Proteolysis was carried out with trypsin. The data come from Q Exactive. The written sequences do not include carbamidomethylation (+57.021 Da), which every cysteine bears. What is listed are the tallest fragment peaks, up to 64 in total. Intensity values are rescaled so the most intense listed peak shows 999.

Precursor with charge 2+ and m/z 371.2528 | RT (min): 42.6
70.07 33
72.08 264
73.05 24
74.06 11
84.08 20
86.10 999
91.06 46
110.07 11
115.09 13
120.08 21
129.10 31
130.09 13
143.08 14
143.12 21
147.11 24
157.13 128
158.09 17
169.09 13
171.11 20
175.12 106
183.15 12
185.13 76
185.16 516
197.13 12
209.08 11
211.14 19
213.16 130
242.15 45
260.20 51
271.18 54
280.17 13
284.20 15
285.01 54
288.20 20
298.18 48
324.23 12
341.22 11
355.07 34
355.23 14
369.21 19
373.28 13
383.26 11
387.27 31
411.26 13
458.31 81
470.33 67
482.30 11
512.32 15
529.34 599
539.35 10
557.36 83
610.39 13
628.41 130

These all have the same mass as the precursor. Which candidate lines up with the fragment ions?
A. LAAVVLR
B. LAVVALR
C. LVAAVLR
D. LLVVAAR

It's C: LVAAVLR.

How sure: near certain
Matched peaks: 72.08 imm(V), 86.10 imm(L/I), 115.09 int(AA-28), 143.08 int(AA), 143.12 int(VA-28), 158.09 y1-17, 171.11 int(VA), 175.12 y1, 185.16 a2, 213.16 b2, 242.15 int(VAA), 271.18 y2-17, 284.20 b3, 288.20 y2, 341.22 int(VAAV), 355.23 b4, 387.27 y3, 458.31 y4, 512.32 y5-17, 529.34 y5, 628.41 y6